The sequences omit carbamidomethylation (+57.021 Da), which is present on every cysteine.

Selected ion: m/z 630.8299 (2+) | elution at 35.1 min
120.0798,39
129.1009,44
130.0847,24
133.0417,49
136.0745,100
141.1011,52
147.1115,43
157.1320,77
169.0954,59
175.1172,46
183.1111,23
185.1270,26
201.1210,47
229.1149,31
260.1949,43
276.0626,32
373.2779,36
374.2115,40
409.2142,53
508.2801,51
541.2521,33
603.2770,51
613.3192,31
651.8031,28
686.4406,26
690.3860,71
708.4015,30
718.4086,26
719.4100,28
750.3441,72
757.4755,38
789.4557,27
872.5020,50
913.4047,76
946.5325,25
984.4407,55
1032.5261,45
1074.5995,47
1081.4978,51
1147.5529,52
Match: IDCDADVVILK [fairly high]
Mods: only the fixed ones
Measured neutral mass: 1259.645 Da
Peak labels: 147.1115 [y1+], 260.1949 [y2+], 373.2779 [y3+], 686.4406 [y6+], 757.4755 [y7+], 872.5020 [y8+], 1032.5261 [y9+], 1147.5529 [y10+], 229.1149 [b2+], 129.1009 [y1-H2O+], 130.0847 [y1-NH3+], 201.1210 [a2+], 133.0417 [immonium C(cam)]

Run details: Proteins were subjected to digestion with trypsin. The measurements used Orbitrap Exploris 480 as the mass spectrometer and HCD for fragmentation.